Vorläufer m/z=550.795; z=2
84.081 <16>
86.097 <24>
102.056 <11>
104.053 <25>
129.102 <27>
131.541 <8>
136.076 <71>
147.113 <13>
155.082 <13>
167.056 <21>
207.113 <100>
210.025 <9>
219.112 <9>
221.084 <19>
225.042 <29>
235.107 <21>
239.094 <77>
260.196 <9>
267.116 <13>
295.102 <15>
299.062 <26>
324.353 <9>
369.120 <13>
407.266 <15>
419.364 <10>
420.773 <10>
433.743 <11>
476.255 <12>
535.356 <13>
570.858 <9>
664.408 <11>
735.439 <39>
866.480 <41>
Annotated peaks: immonium K-NH3 84.081, immonium L/I 86.097, immonium E 102.056, immonium M 104.053, y_1-H2O+ 129.102, immonium Y 136.076, y_1+ 147.113, a_2+ 207.113, b_2+ 235.107, y_2+ 260.196, y_3+ 407.266, y_7++ 433.743, y_4+ 535.356, y_5+ 664.408, y_6+ 735.439, y_7+ 866.480
Match: AYMAEKFLK (0.99)
Elemental formula: C52H81N11O13S
Theoretical neutral mass: 1099.5736 Da
Explained intensity: 60%
Bonds covered: 7 of 8
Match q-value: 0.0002
Stretches of unproven order: A1-Y2

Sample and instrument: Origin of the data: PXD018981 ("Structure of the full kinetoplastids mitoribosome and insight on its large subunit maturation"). The study's record names Leishmania tarentolae and Trypanosoma cruzi cruzi. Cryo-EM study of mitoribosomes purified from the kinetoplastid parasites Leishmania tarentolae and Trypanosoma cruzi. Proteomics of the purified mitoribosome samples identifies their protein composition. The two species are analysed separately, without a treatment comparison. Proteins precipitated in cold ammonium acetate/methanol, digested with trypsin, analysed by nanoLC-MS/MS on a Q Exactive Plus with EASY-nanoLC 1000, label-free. Protease: trypsin.